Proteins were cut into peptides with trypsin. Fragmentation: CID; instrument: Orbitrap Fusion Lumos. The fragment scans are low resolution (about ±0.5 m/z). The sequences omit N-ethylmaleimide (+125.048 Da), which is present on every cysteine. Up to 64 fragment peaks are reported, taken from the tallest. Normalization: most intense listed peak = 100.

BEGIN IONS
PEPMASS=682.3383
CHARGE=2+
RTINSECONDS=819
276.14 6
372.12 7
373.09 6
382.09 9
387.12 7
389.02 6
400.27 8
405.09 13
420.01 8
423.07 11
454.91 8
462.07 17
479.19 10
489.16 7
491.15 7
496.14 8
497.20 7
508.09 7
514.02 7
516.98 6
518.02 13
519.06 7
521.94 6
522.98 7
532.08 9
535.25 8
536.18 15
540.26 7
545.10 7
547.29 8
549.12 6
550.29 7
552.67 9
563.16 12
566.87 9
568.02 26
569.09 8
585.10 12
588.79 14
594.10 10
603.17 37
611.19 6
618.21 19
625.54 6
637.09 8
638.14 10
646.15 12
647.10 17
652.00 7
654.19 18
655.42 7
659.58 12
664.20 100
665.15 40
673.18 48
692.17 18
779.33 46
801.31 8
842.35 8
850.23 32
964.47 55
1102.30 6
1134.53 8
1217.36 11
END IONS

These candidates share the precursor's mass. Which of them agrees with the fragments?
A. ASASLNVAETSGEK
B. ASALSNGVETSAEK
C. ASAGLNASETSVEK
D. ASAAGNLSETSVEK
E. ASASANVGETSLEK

Candidate C.

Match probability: 0.99
Fragment annotation:
- 276.14: y2
- 372.12: a5
- 382.09: b5-18
- 462.07: y4
- 496.14: b6-18
- 514.02: b6
- 545.10: y5-18
- 563.16: y5
- 568.02: b7-17 or y11^2+
- 585.10: b7
- 594.10: y12-18^2+
- 603.17: y12^2+
- 654.19: b8-18
- 673.18: p-18^2+
- 692.17: y6
- 779.33: y7
- 801.31: b9
- 850.23: y8
- 964.47: y9
- 1134.53: y11
- 1217.36: b13